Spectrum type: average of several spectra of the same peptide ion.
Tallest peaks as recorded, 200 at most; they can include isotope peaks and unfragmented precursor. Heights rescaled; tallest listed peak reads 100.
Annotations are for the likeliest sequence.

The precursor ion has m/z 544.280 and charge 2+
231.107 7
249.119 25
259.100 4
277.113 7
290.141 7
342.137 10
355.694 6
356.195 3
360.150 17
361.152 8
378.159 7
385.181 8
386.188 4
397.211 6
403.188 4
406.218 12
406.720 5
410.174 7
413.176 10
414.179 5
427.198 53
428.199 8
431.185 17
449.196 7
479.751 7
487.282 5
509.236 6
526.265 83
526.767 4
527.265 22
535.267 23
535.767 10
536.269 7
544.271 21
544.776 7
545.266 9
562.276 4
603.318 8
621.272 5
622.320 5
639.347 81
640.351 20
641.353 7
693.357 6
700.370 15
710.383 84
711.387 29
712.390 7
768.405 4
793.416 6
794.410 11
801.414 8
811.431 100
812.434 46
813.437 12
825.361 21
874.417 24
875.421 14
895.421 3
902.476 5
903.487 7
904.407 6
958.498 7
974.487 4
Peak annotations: 249.119 (a2); 259.100 (b2-H2O); 277.113 (b2); 290.141 (y2); 355.694 (y6++); 356.195 (y6++ isotope); 360.150 (b3-H2O); 361.152 (b3-H2O isotope); 378.159 (b3); 397.211 (y7-H2O++); 406.218 (y7++); 406.720 (y7++ isotope); 410.174 (y3-NH3); 427.198 (y3); 428.199 (y3 isotope); 431.185 (b4-H2O); 449.196 (b4); 479.751 (y8++); 509.236 (y4-NH3); 526.265 (y4); 527.265 (y4 isotope); 535.267 (p-H2O++); 535.767 (p-H2O++ isotope); 536.269 (p-H2O++ 2nd isotope); 544.271 (p++); 544.776 (p++ isotope); 562.276 (b5); 622.320 (y5-NH3); 639.347 (y5); 640.351 (y5 isotope); 641.353 (y5 2nd isotope); 693.357 (y6-NH3); 710.383 (y6); 711.387 (y6 isotope); 712.390 (y6 2nd isotope); 793.416 (y7-H2O); 794.410 (y7-NH3); 811.431 (y7); 812.434 (y7 isotope); 813.437 (y7 2nd isotope); 895.421 (b8-H2O); 958.498 (y8)
Peptide matches:
* EFTALVHDR, 99%
Modifications: none
Residues whose order the peaks leave open: D8-R9

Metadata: Sample source (organism): Zea mays. Acquired with CID fragmentation.